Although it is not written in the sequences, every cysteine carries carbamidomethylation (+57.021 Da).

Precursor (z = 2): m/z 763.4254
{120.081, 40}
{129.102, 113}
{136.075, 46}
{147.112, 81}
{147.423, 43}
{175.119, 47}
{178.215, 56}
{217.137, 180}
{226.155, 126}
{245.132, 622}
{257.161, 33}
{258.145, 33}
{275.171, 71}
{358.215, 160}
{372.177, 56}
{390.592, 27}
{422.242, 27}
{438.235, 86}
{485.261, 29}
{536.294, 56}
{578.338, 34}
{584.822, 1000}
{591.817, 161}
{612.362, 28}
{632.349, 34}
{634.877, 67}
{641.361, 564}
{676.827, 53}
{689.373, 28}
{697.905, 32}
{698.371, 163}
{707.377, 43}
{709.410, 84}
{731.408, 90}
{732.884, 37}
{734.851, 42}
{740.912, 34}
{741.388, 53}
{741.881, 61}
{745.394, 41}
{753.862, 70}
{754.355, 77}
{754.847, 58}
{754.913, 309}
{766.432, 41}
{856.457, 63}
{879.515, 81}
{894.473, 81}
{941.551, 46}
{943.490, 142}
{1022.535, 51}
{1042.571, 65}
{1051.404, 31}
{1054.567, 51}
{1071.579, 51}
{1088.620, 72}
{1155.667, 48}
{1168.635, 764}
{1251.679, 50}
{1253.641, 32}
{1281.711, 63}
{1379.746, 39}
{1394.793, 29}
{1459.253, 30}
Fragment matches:
147.112  y1 +K
275.171  y2 +Q
438.235  y3 +Y
856.457  y7
943.490  y8 +S
1071.579  y9 +K
536.294  y9^2
1168.635  y10 +P
584.822  y10^2
1281.711  y11 +L
641.361  y11^2
1394.793  y12 +L
697.905  y12^2
245.132  b2 +ML
358.215  b3 +L
941.551  b9
1088.620  b10 +F
1251.679  b11 +Y
1379.746  b12 +Q
129.102  y1-H2O
257.161  y2-H2O
258.145  y2-NH3
217.137  a2
754.913  prec-NH3^2
226.155  PK internal
120.081  immonium F
136.075  immonium Y
Proposed sequence: MLLPKSSALFYQK
Chance of being right: 99%
Mods: none
Elemental formula: C72H116N16O18S
Bonds covered: 10 of 12
Order taken from the database: S7-L9

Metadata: Fragmentation method: HCD. Sample: chemically synthesised peptides.